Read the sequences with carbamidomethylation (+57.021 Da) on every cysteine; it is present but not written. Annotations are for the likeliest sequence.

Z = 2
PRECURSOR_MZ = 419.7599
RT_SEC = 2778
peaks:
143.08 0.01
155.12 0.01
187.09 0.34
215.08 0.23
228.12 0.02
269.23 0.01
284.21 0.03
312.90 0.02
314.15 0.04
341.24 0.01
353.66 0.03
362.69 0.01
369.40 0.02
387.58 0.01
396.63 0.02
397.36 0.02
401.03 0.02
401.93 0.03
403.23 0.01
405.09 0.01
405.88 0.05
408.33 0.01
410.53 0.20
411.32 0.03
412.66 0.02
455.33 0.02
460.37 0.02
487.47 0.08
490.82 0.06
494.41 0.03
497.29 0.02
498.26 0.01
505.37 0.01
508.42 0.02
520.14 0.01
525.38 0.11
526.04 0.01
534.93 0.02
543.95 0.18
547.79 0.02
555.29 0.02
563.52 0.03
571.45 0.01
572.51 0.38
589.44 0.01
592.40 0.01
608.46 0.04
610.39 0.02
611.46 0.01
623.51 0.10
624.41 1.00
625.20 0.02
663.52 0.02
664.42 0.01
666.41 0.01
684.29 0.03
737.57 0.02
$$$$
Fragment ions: 187.09 = a2, 215.08 = b2, 284.21 = y2, 312.90 = y5++, 314.15 = b3, 410.53 = p-H2O++, 525.38 = y4, 624.41 = y5, 684.29 = b6
Candidate: TLVQIEK(+8)
Assignment confidence: confident
Modifications: a heavy SILAC label on K7; Backbone bonds with an ion: 4 of 6; Source protein: Uncharacterized protein (NWMN_1739, A0A0H3KDJ8); Location: 38-44; Taxon: Staphylococcus aureus; Observed mass: 837.505 Da

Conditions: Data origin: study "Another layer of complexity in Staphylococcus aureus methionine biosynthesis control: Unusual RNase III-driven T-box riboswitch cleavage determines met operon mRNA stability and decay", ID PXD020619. This sample is of Staphylococcus aureus subsp. aureus str. Newman origin. Digestion of the proteins employed trypsin. Precursors were fragmented using CID. Expect fragment mass errors of up to 0.5 m/z.